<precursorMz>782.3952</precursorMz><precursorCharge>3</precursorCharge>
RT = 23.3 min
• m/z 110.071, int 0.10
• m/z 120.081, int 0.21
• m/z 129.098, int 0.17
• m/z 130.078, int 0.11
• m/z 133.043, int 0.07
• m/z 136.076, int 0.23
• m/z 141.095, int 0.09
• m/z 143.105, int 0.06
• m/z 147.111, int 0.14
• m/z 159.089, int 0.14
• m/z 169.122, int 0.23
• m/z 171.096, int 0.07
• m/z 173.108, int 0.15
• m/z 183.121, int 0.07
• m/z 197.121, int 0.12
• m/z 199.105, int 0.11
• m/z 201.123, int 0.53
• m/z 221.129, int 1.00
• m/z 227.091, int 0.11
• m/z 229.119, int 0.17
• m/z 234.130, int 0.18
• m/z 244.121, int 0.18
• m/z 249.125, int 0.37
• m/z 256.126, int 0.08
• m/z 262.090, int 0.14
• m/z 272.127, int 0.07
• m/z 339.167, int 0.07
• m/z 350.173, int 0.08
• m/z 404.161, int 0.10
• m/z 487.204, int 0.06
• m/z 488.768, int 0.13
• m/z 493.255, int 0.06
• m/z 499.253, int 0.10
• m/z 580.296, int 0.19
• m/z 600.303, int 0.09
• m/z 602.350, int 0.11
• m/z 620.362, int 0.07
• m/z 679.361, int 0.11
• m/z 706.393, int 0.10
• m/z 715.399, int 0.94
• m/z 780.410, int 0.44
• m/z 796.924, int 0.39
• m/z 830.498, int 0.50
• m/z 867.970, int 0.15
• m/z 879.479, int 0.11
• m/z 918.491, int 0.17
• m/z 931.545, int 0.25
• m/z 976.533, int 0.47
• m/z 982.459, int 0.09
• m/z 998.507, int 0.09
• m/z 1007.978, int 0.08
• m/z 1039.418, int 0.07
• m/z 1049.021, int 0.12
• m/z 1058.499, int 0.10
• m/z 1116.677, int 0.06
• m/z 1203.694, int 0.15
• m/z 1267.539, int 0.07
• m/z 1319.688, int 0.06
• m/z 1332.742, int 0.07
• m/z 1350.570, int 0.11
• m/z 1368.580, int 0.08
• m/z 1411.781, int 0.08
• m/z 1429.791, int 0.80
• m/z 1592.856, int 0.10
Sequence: TFTC(+57.02)TAAYPESK(+57.02)TPLTATLSK 0.75
Observed mass: 2344.164 Da
Fragment matches:
120.081 → imm F
133.043 → imm C(cam)
136.076 → imm Y
147.111 → y1
201.123 → internal-LS
221.129 → a2
249.125 → b2
350.173 → b3
404.161 → internal-C(+57.02)TAA
499.253 → internal-PESK(+57.02)
600.303 → internal-PESK(+57.02)T
602.350 → y11^2+
620.362 → y6
706.393 → y13-18^2+
715.399 → y13^2+
796.924 → y14^2+
830.498 → y8
867.970 → y16^2+
918.491 → y17^2+
931.545 → y9
998.507 → y18^2+
1203.694 → y11
1332.742 → y12
1411.781 → y13-18
1429.791 → y13
1592.856 → y14

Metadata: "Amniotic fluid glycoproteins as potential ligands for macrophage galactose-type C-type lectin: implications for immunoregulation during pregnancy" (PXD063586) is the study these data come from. Source organism: Homo sapiens. Sample conditions: material: amniotic fluid. The enzyme used for digestion was trypsin. Instrument of acquisition: Orbitrap Exploris 480.